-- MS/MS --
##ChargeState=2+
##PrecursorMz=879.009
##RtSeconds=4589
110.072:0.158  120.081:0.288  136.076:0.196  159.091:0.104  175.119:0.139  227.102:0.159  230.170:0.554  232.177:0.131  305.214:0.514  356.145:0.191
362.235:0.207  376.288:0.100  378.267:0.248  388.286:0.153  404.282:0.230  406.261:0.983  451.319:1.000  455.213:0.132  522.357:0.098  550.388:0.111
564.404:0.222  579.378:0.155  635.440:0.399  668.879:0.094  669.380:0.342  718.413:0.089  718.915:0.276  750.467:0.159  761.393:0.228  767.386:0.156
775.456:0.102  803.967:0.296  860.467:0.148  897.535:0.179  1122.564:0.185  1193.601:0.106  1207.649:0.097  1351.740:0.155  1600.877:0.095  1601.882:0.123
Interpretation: (tmtpro)-TPEEVFDALK(tmtpro) - highly likely, 90%
Modified residues: a TMTpro tag on the N-terminus and a TMTpro tag on K10; Formula: C68[13C]14H131N13[15N]4O24; Theoretical neutral mass: 1755.9904 Da; Explained intensity: 57%; Bond coverage: 7 of 9; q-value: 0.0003; Stretches of unproven order: P2-E4
Peak labels: y1 +K(tmtpro) at 451.32, y2 +L at 564.40, y3 +A at 635.44, y4 +D at 750.47, y5 +F at 897.54, y9 at 1351.74, b1 +(tmtpro)-T at 406.26, b4 +PEE at 761.39, b5 +V at 860.47, b7 +FD at 1122.56, b8 +A at 1193.60, a1 at 378.27, int(PE) at 227.10, int(PEE) at 356.15, int(PEEV) at 455.21, imm(F) at 120.08, tag ion at 305.21

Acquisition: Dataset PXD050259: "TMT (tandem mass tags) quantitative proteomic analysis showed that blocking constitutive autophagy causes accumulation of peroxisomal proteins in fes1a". Organism: Arabidopsis thaliana. Experimental condition: material: seedlings; medium: MS solid medium. Digestion was done with trypsin. Peptides were fragmented with HCD and the spectra were recorded on Q Exactive HF.